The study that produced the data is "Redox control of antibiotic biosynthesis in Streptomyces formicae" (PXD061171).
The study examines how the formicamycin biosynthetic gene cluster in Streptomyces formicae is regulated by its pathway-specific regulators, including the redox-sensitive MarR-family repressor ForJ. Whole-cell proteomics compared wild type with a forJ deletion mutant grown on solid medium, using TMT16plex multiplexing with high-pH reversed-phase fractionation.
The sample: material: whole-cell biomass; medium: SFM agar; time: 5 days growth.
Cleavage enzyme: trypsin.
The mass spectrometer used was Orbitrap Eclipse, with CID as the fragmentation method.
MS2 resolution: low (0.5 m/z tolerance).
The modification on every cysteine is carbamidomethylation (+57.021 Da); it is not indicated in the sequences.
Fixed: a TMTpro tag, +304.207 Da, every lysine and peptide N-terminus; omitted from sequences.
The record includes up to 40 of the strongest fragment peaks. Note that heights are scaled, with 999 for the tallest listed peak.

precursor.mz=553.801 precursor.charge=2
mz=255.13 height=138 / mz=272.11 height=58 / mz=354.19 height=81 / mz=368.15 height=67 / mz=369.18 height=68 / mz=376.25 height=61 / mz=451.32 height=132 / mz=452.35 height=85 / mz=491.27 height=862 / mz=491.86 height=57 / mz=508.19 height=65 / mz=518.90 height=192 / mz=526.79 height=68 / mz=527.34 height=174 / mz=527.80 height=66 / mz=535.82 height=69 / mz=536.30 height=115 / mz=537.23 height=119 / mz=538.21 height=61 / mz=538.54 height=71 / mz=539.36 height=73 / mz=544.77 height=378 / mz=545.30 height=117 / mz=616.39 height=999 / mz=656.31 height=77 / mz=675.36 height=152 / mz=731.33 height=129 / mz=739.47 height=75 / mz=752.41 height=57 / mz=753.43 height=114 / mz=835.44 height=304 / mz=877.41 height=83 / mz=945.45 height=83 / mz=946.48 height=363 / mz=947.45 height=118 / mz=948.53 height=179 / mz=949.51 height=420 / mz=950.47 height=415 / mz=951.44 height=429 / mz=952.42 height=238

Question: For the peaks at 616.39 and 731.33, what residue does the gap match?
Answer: That is a gap of 114.94, so it matches aspartate (D) (residue mass 115.03).

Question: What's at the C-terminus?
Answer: Arginine, written R.

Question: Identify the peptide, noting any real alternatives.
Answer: ADALCPR
Estimated confidence: 99%

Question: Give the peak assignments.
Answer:
616.39 y5
491.27 b2
544.77 precursor-H2O^2
835.44 b5
675.36 b4
255.13 y2-NH3
731.33 y6
545.30 y4
376.25 b1
272.11 y2

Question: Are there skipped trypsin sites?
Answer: None were missed.

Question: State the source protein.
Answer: Putative acyl-peptide hydrolase (KY5_6825, A0A291QK62), residues 276 to 282.